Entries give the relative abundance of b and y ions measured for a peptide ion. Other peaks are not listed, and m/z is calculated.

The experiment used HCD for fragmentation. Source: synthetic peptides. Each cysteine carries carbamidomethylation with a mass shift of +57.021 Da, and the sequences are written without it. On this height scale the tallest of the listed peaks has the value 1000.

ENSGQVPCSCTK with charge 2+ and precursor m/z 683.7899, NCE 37
147.113 : 20 (y1)
244.093 : 60 (b2)
248.160 : 40 (y2)
331.125 : 20 (b3)
376.657 : 40 (y6²⁺)
388.146 : 30 (b4)
408.191 : 90 (y3)
495.223 : 190 (y4)
516.205 : 20 (b5)
655.254 : 110 (y5)
752.307 : 1000 (y6)
851.375 : 140 (y7)
1036.455 : 40 (y9)
1123.487 : 30 (y10)

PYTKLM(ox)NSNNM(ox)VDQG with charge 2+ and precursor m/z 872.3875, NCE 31
204.098 : 690 (y2)
261.123 : 980 (b2)
319.125 : 810 (y3)
362.171 : 500 (b3)
490.266 : 670 (b4)
533.255 : 230 (b9²⁺)
590.277 : 470 (b10²⁺)
603.350 : 570 (b5)
663.794 : 1000 (b11²⁺)
713.329 : 310 (b12²⁺)
750.385 : 570 (b6)
770.842 : 890 (b13²⁺)
864.428 : 470 (b7)
951.460 : 310 (b8)
1065.503 : 310 (b9)
1179.546 : 240 (b10)
1425.650 : 390 (b12)
1540.677 : 230 (b13)

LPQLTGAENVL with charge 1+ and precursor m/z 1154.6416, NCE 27
339.203 : 310 (b3)
452.287 : 230 (b4)
553.334 : 260 (b5)
610.356 : 150 (b6)
681.393 : 290 (b7)
703.362 : 120 (y7)
810.436 : 500 (b8)
816.446 : 120 (y8)
924.479 : 430 (b9)
944.505 : 60 (y9)
1023.547 : 1000 (b10)
1041.557 : 210 (y10)

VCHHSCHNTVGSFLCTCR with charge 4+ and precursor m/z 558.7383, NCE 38
175.119 : 270 (y1)
260.106 : 50 (b2)
298.618 : 70 (y4²⁺)
335.150 : 120 (y2)
344.801 : 20 (b8³⁺)
355.160 : 10 (y5²⁺)
378.484 : 20 (b9³⁺)
397.165 : 120 (b3)
436.197 : 410 (y3)
459.677 : 50 (b7²⁺)
516.698 : 310 (b8²⁺)
534.224 : 40 (b4)
567.222 : 340 (b9²⁺)
596.228 : 1000 (y4)
616.756 : 70 (b10²⁺)
621.256 : 40 (b5)
645.267 : 130 (b11²⁺)
688.783 : 80 (b12²⁺)
709.312 : 220 (y5)
781.287 : 20 (b6)
918.346 : 40 (b7)
1000.434 : 20 (y8)
1032.389 : 20 (b8)

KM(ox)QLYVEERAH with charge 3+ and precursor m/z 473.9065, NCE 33
156.077 : 832 (y1)
192.111 : 34 (y3²⁺)
227.114 : 67 (y2)
256.632 : 124 (y4²⁺)
276.138 : 56 (b2)
321.154 : 79 (y5²⁺)
340.675 : 11 (b5²⁺)
370.688 : 90 (y6²⁺)
383.215 : 112 (y3)
404.196 : 146 (b3)
452.220 : 67 (y7²⁺)
508.762 : 45 (y8²⁺)
512.258 : 461 (y4)
517.280 : 449 (b4)
572.791 : 22 (y9²⁺)
597.303 : 67 (b9²⁺)
632.821 : 11 (b10²⁺)
641.300 : 1000 (y5)
646.309 : 67 (y10²⁺)
680.344 : 202 (b5)
740.369 : 540 (y6)
779.412 : 45 (b6)
903.432 : 157 (y7)
1016.516 : 56 (y8)

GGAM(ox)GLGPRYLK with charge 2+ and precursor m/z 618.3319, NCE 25
147.113 : 333 (y1)
525.792 : 333 (y9²⁺)
733.436 : 1000 (y6)
903.541 : 667 (y8)
1089.551 : 333 (b11)

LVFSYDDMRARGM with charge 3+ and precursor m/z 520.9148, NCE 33
213.160 : 100 (b2)
295.663 : 10 (y5²⁺)
361.183 : 170 (y6²⁺)
418.697 : 80 (y7²⁺)
434.218 : 10 (y4)
476.210 : 10 (y8²⁺)
557.742 : 50 (y9²⁺)
601.258 : 200 (y10²⁺)
674.792 : 1000 (y11²⁺)
724.326 : 120 (y12²⁺)

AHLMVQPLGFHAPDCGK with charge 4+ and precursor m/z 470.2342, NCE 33
147.113 : 120 (y1)
204.134 : 110 (y2)
209.103 : 500 (b2)
276.652 : 120 (b5²⁺)
288.626 : 50 (y5²⁺)
322.187 : 1000 (b3)
324.145 : 80 (y6²⁺)
340.681 : 40 (b6²⁺)
364.165 : 400 (y3)
392.674 : 280 (y7²⁺)
400.194 : 80 (y11³⁺)
453.228 : 800 (b4)
466.208 : 50 (y8²⁺)
479.192 : 80 (y4)
494.719 : 360 (y9²⁺)
551.261 : 290 (y10²⁺)
552.296 : 770 (b5)
576.245 : 750 (y5)
599.787 : 770 (y11²⁺)
647.282 : 450 (y6)
680.355 : 120 (b6)
784.341 : 190 (y7)
835.413 : 60 (y15²⁺)
931.409 : 30 (y8)
988.431 : 140 (y9)
1101.515 : 40 (y10)